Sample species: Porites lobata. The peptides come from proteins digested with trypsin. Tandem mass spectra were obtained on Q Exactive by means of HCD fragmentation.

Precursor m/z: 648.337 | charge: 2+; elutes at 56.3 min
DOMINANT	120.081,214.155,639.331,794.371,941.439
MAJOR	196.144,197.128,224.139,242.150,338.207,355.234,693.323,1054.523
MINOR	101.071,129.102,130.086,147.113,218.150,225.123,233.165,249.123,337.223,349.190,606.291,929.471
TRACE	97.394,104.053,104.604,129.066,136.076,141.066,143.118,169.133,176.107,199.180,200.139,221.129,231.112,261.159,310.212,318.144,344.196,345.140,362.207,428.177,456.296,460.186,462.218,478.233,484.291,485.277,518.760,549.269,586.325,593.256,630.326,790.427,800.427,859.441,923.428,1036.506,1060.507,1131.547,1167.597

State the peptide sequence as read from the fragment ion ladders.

The precursor at m/z 648.337 with charge 2+ has a neutral mass of 1294.659 Da.

In the y series, reading runs from the C-terminus and begins at water plus a proton (19.018):
y1 147.113: +128.095 = K
y2 218.150: +71.037 = A
y3 349.190: +131.040 = M
y4 478.233: +129.043 = E
y5 549.269: +71.036 = A
y6 606.291: +57.022 = G
y7 693.323: +87.032 = S
y8 794.371: +101.048 = T
y9 941.439: +147.068 = F
y10 1054.523: +113.084 = L/I
y11 1167.597: +113.074 = L/I
From the end of the y ladder to the whole peptide (MH+): 128.07 = Q

b series from the N-terminal end, starting value H+ (1.007):
b2 242.150: +241.143 = a gap that could be L/I + Q
b3 355.234: +113.084 = L/I

For the matched peptide, QLLFTSGAEMAK, the calculated mass is 1294.659 Da. The ladders do not distinguish L from I.

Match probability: 99%
Ion assignments:
a1	101.071
imm. M	104.053
imm. F	120.081
int(GA)	129.066
y1-H2O	129.102
y1-NH3	130.086
y1	147.113
y2-H2O	200.139
a2	214.155
y2	218.150
int(FT-CO)	221.129
b2-H2O	224.139
b2-NH3	225.123
int(FT-H2O)	231.112
int(LF-CO)	233.165
b2	242.150
int(FT)	249.123
int(LF)	261.159
b3-H2O	337.223
b3-NH3	338.207
int(LFT-H2O)	344.196
int(SGAE)	345.140
y3	349.190
b3	355.234
int(LFT)	362.207
y9-H2O^2	462.218
y4	478.233
b4-H2O	484.291
b4-NH3	485.277
y10-H2O^2	518.760
y5	549.269
b5-NH3	586.325
y6	606.291
prec-H2O^2	639.331
y7	693.323
y8	794.371
b8-H2O	800.427
y9-H2O	923.428
b9-H2O	929.471
y9	941.439
y10-H2O	1036.506
y10	1054.523
b10-H2O	1060.507
b11-H2O	1131.547
y11	1167.597